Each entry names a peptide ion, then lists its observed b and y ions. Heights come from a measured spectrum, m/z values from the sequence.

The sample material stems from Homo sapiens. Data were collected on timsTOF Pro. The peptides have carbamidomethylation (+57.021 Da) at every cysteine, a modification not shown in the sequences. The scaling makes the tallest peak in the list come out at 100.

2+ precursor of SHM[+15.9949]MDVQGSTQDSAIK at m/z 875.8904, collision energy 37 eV
225.098,100 b2
372.134,70 b3
418.266,49 y4
503.174,40 b4
533.293,57 y5
717.269,20 b6
762.399,67 y7
845.328,80 b7
902.349,62 b8
906.453,70 y9
1034.511,33 y10

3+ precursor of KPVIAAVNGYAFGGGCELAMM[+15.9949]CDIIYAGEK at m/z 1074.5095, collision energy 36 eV
333.177,100 y3
509.345,45 b5
567.277,61 y5
580.382,15 b6
679.450,33 b7
680.361,31 y6
902.956,54 b18^2
908.472,37 y8
938.475,62 b19^2
1013.578,28 b10
1068.503,25 y9
1069.457,52 y19^2
1077.513,61 b21^2
1215.538,43 y10
1272.039,42 y23^2
1530.700,37 y13

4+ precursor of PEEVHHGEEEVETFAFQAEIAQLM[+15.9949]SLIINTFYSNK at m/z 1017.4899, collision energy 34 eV
348.188,42 y3
493.751,35 y8^2
511.251,78 y4
550.293,99 y9^2
587.244,84 b10^2
606.835,7 y10^2
658.320,42 y5
701.299,100 b12^2
723.869,71 y12^2
759.367,69 y6
780.411,53 y13^2
844.440,65 y14^2
860.876,91 b15^2
873.410,71 y7
879.958,56 y15^2
986.494,51 y8
1001.022,46 y17^2
1033.958,50 b18^2
1098.479,67 b19^2
1099.578,58 y9
1100.570,45 y19^2
1155.021,80 b20^2
1254.569,65 b22^2
1384.629,38 b24^2
1446.730,36 y12

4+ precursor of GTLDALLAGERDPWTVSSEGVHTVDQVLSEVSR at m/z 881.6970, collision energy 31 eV
272.160,95 b3
571.309,69 b6
577.294,32 y5
684.393,42 b7
690.378,71 y6
755.430,47 b8
798.904,81 b15^2
812.451,28 b9
871.439,63 y16^2
914.955,67 y17^2
941.494,100 b10
964.490,63 y18^2
1156.579,27 y21^2
1212.622,51 b12

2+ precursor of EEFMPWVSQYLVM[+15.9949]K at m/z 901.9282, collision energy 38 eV
259.092,77 b2
406.161,100 b3
537.201,51 b4
669.364,44 y5
797.423,30 y6
820.333,25 b6
884.455,29 y7
919.402,29 b7
983.523,38 y8
1266.655,25 y10

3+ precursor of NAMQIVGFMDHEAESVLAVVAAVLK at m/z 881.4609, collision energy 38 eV
260.197,63 y2
317.128,46 b3
359.265,60 y3
430.302,25 y4
445.186,48 b4
501.340,55 y5
558.270,100 b5
600.408,37 y6
657.339,41 b6
687.302,27 b12^2
699.476,36 y7
722.821,49 b13^2
770.513,64 y8
825.957,21 y16^2
830.858,52 b15^2
883.598,16 y9
891.477,43 y17^2
965.011,42 y18^2
982.666,20 y10
993.522,31 y19^2
1043.056,48 y20^2
1069.698,45 y11
1099.598,22 y21^2
1269.778,4 y13

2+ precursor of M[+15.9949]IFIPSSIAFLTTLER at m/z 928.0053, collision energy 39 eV
261.127,49 b2
408.195,100 b3
417.246,14 y3
518.293,12 y4
521.279,43 b4
618.332,11 b5
619.341,7 y5
732.425,19 y6
792.396,18 b7
879.493,15 y7
905.480,19 b8
950.531,12 y8
976.517,7 b9
1063.615,14 y9
1123.586,10 b10
1150.647,14 y10
1237.679,4 y11
1334.731,28 y12
1337.717,4 b12

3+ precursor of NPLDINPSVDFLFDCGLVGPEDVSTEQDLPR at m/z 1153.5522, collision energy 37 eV
272.172,85 y2
385.256,100 y3
553.298,18 b5
628.341,38 y5
667.341,75 b6
721.842,73 y13^2
945.464,35 y8
993.957,8 y18^2
1212.589,55 b11

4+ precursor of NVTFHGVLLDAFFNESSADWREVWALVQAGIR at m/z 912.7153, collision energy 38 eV
345.224,75 y3
416.262,68 y4
544.320,88 y5
548.793,59 b10^2
584.311,68 b11^2
643.389,56 y6
756.473,100 y7
827.510,44 y8
885.476,43 y15^2
972.508,27 y17^2
1013.589,41 y9
1037.029,35 y18^2
1094.051,80 y19^2
1241.700,30 y11

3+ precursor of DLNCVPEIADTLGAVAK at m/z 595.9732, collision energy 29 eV
317.218,48 y3
330.208,100 y7^2
343.161,73 b3
445.277,56 y5
503.192,27 b4
558.361,69 y6
592.830,43 y12^2
602.260,55 b5
642.364,41 y13^2
659.409,62 y7
699.313,43 b6
774.436,76 y8
828.356,38 b7
845.473,45 y9
941.440,35 b8
958.557,43 y10
1184.652,35 y12